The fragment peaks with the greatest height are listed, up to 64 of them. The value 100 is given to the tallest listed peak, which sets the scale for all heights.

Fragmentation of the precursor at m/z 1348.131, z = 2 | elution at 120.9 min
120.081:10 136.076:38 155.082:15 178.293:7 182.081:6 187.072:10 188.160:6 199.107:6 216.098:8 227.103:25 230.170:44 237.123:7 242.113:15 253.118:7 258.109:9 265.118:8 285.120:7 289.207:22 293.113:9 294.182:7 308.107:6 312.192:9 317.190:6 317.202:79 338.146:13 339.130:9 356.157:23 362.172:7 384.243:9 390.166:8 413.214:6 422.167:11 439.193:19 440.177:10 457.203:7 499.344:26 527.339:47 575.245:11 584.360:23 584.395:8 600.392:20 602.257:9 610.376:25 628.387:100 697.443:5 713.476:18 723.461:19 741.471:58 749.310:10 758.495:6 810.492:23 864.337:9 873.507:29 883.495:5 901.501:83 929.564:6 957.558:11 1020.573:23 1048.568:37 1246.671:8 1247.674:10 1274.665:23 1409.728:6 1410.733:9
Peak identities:
- y1+ +Y, 182.08
- y2+ +A, 253.12
- b1+ +[+229.1629]-S, 317.20
- b3+ +PL, 527.34
- b4+ +T, 628.39
- b5+ +I, 741.47
- b6+ +C[+57.0215], 901.50
- b7+ +F, 1048.57
- b9+ +PE, 1274.67
- b4-H2O+, 610.38
- b5-H2O+, 723.46
- b6-H2O+, 883.50
- a1+, 289.21
- a3+, 499.34
- a4+, 600.39
- a5+, 713.48
- a6+, 873.51
- a7+, 1020.57
- a9+, 1246.67
- PG internal, 155.08
- DA internal, 187.07
- PE-CO internal, 199.11
- NT internal, 216.10
- PE internal, 227.10
- TY-CO internal, 237.12
- PGS internal, 242.11
- DAA internal, 258.11
- TY internal, 265.12
- EY internal, 293.11
- PLT-H2O internal, 294.18
- C[+57.0215]F internal, 308.11
- PLT internal, 312.19
- PGSN internal, 356.16
- PEY internal, 390.17
- PGSNT internal, 457.20
- F immonium, 120.08
- Y immonium, 136.08
- tag ion, 230.17
- a9+ isotope, 1247.67
Putative peptide: [+229.1629]-SPLTIC[+57.0215]FPEYPGSNTYEDAAAY
Certainty: 90%
Monoisotopic mass: 2694.2362 Da
Matched intensity: 79%
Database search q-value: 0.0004
Protein match: Guanine nucleotide-binding protein G(o) subunit alpha (Gnao1, P18872)
Protein positions: 282-303
Neutral mass: 2694.247 Da
Cleavage: one end was not made by the enzyme

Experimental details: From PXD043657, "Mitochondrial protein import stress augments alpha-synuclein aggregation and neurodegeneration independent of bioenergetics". Organism: Mus musculus. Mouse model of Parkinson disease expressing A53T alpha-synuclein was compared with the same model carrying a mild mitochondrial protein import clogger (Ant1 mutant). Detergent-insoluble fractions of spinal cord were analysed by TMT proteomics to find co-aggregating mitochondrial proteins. The proteins had been digested by trypsin. The mass spectrometer was Orbitrap Fusion Lumos.